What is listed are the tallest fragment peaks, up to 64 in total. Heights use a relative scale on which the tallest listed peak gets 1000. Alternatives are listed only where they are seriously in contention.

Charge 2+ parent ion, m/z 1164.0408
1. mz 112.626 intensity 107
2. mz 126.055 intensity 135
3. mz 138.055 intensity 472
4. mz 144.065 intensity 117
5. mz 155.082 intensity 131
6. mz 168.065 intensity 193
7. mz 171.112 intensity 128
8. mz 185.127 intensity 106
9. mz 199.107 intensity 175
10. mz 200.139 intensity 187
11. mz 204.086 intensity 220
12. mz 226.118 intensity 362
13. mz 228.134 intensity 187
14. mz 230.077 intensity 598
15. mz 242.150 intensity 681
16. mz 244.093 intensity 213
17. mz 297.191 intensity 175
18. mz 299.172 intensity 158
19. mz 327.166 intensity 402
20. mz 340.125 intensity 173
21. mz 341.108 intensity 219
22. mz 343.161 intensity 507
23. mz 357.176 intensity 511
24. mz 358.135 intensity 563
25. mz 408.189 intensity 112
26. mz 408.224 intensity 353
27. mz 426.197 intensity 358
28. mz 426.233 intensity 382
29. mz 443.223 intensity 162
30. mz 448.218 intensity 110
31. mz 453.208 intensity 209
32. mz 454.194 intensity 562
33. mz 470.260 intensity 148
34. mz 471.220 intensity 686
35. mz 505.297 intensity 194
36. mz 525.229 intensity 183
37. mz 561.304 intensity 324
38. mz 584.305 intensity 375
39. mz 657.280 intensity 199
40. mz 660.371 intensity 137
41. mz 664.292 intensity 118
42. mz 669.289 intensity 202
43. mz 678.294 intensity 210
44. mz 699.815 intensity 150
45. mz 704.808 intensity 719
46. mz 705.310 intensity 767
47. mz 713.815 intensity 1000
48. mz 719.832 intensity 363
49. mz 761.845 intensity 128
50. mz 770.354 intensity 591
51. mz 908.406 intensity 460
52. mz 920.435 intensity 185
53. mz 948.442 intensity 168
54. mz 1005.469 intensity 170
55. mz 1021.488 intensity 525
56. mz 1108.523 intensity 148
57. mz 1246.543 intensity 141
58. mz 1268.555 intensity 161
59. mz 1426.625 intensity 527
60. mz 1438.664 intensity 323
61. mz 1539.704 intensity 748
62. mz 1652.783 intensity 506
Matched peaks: b2 +TP (199.107) | b4 +GA (327.166) | b5 +V (426.233) | b9 (908.406) | b10 +L (1021.488) | b11 +S (1108.523) | b12 +C(+57.02) (1268.555) | b13 2+ +S (678.294) | b14 +A (1426.625) | b14 2+ (713.815) | b15 +L (1539.704) | b15 2+ (770.354) | b16 +L (1652.783) | b18 2+ +QD (948.442) | b19 2+ +N (1005.469) | y6-H2O (657.280) | b5-H2O (408.224) | b13-H2O 2+ (669.289) | b14-H2O 2+ (704.808) | b14-NH3 2+ (705.310) | b15-NH3 2+ (761.845) | a2 (171.112) | a3 (228.134) | a4 (299.172) | internal PG (155.082) | internal AL (185.127) | internal PGA (226.118) | internal DN (230.077) | internal LQ (242.150) | internal QD (244.093) | internal DNI (343.161) | internal LQD (357.176) | internal QDN (358.135) | internal LLQD (470.260) | internal LQDN (471.220)
Suggested sequence: TPGAVNAC(+57.02)HLSC(+57.02)SALLQDNIAD (very high)
Modifications: carbamidomethylation on C8 and carbamidomethylation on C12
Formula: C95H155N29O35S2
Monoisotopic mass: 2326.0682 Da
Mass error: -0.5 ppm
Matched intensity: 69%
Cleavages seen: 13 of 21
Protein: Lysozyme C (LYZ, P61626)
Organism: Homo sapiens
Observed mass: 2326.067 Da
Peptide ends: one end was not made by the enzyme

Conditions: The sample material stems from Homo sapiens. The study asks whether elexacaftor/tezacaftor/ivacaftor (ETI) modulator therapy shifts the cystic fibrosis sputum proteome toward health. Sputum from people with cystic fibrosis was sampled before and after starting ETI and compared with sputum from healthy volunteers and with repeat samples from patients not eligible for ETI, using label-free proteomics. Conditions of this sample: material: sputum. For digestion, trypsin was used. MS used: Q Exactive HF.